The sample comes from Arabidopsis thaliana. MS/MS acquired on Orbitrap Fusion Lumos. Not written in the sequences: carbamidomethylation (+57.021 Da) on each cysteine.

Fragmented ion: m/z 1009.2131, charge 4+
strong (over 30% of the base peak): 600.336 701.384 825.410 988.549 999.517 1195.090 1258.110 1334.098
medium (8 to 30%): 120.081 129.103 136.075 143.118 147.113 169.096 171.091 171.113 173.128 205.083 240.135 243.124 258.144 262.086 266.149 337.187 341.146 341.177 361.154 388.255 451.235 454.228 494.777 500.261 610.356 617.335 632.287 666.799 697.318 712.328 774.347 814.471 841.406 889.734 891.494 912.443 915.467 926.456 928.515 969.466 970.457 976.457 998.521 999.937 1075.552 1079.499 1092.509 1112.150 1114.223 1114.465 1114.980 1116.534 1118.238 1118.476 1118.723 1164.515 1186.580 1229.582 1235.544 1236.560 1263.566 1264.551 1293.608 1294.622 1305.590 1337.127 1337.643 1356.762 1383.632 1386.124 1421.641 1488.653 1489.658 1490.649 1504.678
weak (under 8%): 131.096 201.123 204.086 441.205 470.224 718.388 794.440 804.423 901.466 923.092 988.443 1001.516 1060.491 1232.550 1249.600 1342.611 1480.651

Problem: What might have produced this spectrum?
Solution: KPEDQNISGFM(+15.99)SAGS(+79.97)PVLNRNETSSSEM(+15.99)NLTPDQLK
Est. probability: 95%
Could also be: -

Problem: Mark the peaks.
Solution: y1 147.113 | y3 388.255 | y5 600.336 | y6 701.384 | y7 814.471 | y8 928.515 | y9 1075.552 | y21(2+) 1195.090 | y24(2+) 1342.611 | y25(2+) 1386.124 | b4 470.224 | b6 712.328 | b7 825.410 | b8 912.443 | b9 969.466 | b10 1116.534 | b11 1263.566 | b11(2+) 632.287 | b13 1421.641 | y1-H2O 129.103 | y10-H2O 1186.580 | y23-H3PO4(2+) 1258.110 | y24-NH3(2+) 1334.098 | b3-H2O 337.187 | b3-H2O(2+) 169.096 | b12-H2O(2+) 666.799 | b15-H3PO4(2+) 774.347 | b28-H3PO4(2+) 1504.678 | internal IS-CO 173.128 | internal IS 201.123 | internal ISG-H2O 240.135 | internal ISG 258.144 | internal M(+15.99)N 262.086 | internal PDQ 341.146 | internal PDQL 454.228 | internal PEDQNI 697.318 | imm(F) 120.081 | b9+i 970.457 | b11+i 1264.551